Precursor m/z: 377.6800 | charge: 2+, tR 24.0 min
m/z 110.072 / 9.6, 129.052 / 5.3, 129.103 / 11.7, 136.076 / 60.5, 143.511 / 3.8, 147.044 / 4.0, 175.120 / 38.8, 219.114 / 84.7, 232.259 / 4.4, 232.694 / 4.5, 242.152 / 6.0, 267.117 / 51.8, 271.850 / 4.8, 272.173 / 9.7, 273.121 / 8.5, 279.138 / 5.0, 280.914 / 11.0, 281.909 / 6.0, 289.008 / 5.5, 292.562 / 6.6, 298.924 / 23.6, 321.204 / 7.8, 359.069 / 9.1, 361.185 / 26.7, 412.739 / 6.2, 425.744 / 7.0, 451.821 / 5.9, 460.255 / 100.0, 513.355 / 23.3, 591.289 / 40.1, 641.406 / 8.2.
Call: YMVADR
P(correct): 0.90
Other contenders: none
Chemical formula: C32H51N9O10S; Theoretical neutral mass: 753.3480 Da; Error: -3.3 ppm; Explained intensity: 54%; Backbone bonds with an ion: 4 of 5; Species: Homo sapiens; Residues whose order the peaks leave open: A4-D5
Explained peaks:
460.255 y4
136.076 imm(Y)
267.117 a2
591.289 y5
175.120 y1
361.185 y3
273.121 y2-NH3

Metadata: Biological source: Homo sapiens. Digestion of the proteins employed trypsin. Fragmentation was done with HCD.